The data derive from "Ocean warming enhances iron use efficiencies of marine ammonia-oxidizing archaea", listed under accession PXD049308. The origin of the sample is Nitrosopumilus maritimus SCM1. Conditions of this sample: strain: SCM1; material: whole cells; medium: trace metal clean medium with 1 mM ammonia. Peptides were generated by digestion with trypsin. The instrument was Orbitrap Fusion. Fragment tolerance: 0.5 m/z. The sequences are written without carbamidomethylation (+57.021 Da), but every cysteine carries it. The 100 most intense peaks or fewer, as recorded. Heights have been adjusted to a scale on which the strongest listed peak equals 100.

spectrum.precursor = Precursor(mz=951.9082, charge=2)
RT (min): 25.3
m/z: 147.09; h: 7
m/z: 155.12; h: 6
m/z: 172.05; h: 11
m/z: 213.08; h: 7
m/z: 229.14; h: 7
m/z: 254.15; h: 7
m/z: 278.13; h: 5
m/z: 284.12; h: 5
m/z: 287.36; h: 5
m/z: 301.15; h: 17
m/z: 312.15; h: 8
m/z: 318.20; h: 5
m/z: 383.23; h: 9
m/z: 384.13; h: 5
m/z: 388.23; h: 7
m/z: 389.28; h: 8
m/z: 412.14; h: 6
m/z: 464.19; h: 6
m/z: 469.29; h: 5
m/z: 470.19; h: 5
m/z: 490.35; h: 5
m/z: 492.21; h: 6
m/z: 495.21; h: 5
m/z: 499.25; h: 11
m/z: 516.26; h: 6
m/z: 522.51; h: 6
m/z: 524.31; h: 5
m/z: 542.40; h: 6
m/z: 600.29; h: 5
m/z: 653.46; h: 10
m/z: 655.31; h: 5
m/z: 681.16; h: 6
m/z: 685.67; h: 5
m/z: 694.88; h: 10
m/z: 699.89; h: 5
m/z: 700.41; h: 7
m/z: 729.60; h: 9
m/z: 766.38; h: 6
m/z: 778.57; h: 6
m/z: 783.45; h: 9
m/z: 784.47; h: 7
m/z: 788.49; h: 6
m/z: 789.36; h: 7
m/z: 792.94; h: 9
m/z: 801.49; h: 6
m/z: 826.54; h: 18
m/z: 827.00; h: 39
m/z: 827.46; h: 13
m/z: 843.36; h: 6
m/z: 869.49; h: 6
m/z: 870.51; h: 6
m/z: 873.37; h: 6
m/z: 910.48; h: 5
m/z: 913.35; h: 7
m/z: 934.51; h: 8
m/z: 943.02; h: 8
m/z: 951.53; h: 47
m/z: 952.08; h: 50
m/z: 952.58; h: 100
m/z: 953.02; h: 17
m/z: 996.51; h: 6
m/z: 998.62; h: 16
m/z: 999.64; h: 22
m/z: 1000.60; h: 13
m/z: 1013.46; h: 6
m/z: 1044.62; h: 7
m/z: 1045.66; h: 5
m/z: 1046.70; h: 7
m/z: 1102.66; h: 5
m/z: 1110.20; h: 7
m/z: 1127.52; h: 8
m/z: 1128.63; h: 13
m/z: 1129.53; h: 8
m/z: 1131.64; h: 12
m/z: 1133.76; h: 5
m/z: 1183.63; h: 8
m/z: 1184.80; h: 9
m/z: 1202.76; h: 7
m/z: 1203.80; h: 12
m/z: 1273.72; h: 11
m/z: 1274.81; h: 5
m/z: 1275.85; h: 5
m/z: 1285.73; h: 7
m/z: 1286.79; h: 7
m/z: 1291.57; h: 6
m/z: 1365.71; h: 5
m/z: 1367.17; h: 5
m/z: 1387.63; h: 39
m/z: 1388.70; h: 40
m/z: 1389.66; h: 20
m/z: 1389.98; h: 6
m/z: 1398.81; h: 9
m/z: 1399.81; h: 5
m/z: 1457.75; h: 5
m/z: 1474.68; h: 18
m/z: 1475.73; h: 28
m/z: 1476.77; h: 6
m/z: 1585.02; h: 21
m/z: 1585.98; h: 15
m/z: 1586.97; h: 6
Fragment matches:
147.09: y1 +K
389.28: y3 +EL
490.35: y4 +T
1013.46: y8
1127.52: y9 +N
1387.63: y11 +PY
1474.68: y12 +S
172.05: b2 +GN
301.15: b3 +E
516.26: b5 +QS
155.12: b2-NH3
284.12: b3-NH3
412.14: b4-NH3
499.25: b5-NH3
873.37: b8-NH3
943.02: p-H2O 2+
1388.70: y11 isotope
Best hit: GNEQSPYNTCMMTELK
Reliability: near certain, 99%
Mods: only the fixed ones; Formula: C77H123N21O29S3; Calculated mass: 1901.7958 Da; Intensity explained: 19%; Backbone bonds with an ion: 9 of 15; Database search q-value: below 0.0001; Source protein: Uncharacterized protein (Nmar_1061, A9A4H9); Position in protein: 251-266; Taxon: Nitrosopumilus maritimus; Order not fixed by the main ion series: G1-N2, P6-Y7, T9-M12, E14-L15